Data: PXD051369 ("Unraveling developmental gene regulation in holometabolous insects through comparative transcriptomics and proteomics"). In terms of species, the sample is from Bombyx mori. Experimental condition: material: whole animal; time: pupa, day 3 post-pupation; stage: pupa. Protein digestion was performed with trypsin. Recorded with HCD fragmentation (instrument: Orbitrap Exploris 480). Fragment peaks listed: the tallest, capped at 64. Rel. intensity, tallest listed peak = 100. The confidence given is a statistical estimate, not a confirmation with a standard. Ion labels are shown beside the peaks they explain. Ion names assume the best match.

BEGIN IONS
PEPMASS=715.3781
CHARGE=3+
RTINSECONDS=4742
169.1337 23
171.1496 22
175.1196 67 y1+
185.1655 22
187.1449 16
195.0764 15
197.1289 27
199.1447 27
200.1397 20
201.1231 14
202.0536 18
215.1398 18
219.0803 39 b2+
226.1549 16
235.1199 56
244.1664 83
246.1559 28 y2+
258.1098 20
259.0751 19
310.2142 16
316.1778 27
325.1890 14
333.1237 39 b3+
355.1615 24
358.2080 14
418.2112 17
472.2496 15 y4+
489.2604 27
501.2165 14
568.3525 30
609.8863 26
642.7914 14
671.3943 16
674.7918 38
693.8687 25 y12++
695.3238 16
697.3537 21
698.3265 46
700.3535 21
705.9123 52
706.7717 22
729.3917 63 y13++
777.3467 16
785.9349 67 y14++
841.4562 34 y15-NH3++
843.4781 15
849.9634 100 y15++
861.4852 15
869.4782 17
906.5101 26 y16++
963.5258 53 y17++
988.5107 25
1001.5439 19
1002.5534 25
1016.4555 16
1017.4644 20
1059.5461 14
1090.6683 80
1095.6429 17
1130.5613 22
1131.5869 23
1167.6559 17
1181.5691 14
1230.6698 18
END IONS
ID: AM(+15.99)NIQLATSEINTLRPEAR
Estimated probability: 0.99
Alternatives: none
Modified residues: oxidation on M2; Chemical formula: C89H154N28O31S; Calculated monoisotopic mass: 2143.1056 Da; Matched intensity: 31%